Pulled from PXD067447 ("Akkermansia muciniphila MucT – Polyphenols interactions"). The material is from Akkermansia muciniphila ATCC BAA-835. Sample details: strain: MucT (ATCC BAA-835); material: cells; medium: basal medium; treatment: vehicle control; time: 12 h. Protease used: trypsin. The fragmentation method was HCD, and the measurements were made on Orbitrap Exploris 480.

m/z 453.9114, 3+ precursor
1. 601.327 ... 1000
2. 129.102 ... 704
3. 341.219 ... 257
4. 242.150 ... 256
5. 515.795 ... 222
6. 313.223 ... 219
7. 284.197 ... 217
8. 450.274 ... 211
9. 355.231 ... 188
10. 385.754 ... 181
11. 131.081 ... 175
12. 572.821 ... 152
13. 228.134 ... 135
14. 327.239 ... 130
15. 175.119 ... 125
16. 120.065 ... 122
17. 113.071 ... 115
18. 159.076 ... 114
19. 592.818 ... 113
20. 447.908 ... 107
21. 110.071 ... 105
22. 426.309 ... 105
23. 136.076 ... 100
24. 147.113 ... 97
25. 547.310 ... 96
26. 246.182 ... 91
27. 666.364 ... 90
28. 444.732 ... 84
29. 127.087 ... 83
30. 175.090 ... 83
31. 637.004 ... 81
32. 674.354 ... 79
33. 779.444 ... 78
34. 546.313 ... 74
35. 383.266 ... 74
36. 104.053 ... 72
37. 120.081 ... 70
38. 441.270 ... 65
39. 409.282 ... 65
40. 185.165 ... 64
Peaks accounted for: {"175.12": "y1 +R", "385.75": "y6²⁺", "450.27": "y7²⁺ +E", "515.80": "y8²⁺ +M", "572.82": "y9²⁺ +N", "601.33": "y10²⁺ +G", "159.08": "b2 +GT", "441.27": "y7-H2O²⁺", "592.82": "y10-NH3²⁺", "131.08": "a2", "447.91": "precursor-H2O³⁺", "104.05": "immonium M"}
Candidate: GTGNMELVLNRR
Est. probability: 99%
Calculated monoisotopic mass: 1358.7089 Da
Error: +2.6 ppm
Intensity explained: 40%
Cleavages seen: 6 of 11
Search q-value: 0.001
Protein: Transcription termination factor Rho (rho, B2UQ10)
Residues: 576-587
Species: Akkermansia muciniphila
Order not fixed by the main ion series: G1-T2, L7-R11